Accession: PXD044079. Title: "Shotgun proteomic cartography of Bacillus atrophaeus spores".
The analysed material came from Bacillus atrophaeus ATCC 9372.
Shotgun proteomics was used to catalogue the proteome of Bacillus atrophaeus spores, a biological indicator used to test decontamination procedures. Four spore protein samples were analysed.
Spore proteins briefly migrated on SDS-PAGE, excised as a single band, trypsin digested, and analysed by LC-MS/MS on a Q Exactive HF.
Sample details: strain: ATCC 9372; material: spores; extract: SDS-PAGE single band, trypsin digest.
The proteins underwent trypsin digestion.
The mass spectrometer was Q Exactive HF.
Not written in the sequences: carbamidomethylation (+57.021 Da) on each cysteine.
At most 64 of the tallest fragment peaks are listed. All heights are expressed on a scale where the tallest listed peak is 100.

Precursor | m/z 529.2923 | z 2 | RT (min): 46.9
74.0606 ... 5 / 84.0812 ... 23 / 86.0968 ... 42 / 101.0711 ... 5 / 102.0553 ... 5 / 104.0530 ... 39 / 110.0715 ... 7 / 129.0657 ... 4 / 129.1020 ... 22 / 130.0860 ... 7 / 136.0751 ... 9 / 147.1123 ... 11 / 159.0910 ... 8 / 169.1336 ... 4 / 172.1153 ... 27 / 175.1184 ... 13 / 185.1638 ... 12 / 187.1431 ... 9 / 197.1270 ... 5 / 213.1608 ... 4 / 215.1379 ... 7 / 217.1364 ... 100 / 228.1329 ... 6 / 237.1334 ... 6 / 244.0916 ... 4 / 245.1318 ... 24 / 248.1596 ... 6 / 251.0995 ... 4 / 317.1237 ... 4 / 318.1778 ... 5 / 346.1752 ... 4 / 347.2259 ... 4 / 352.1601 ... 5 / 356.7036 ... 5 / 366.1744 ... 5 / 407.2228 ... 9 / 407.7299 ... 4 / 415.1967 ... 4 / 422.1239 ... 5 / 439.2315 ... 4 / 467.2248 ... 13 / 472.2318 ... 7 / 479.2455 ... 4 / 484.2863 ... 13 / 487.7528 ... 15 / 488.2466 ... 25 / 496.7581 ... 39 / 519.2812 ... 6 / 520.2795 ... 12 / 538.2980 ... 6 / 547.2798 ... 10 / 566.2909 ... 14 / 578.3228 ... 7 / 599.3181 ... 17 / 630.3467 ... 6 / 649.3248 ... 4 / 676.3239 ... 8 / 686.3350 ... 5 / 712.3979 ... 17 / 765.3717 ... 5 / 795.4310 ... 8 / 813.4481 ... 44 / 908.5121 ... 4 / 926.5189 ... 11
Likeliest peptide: MLTIDHVTK
Confidence: good
Lower-ranked matches: none
Molecular formula: C46H80N12O14S; Monoisotopic mass: 1056.5638 Da; Mass error: +5.9 ppm; Share of listed intensity explained: 62%; Bond coverage: 8 of 8; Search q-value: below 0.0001; Protein match: Na+-efflux ABC transporter (ATP-binding protein) (BATR1942_02570, A0ABM5LU78); Residues: 1-9
Fragment matches: T immonium (74.0606), K-NH3 immonium (84.0812), L/I immonium (86.0968), M immonium (104.0530), H immonium (110.0715), y1-H2O+ (129.1020), y1-NH3+ (130.0860), y1+ (147.1123), int LT-CO (187.1431), int LT-H2O (197.1270), int LT (215.1379), a2+ (217.1364), int HV (237.1334), b2+ (245.1318), y2+ (248.1596), b3+ (346.1752), y3+ (347.2259), int DHV (352.1601), y6++ (356.7036), int IDH (366.1744), y7++ (407.2228), int TIDH (467.2248), y4+ (484.2863), parent-H2O++ (520.2795), y5+ (599.3181), y6+ (712.3979), y7-H2O+ (795.4310), y7+ (813.4481), y8-H2O+ (908.5121), y8+ (926.5189)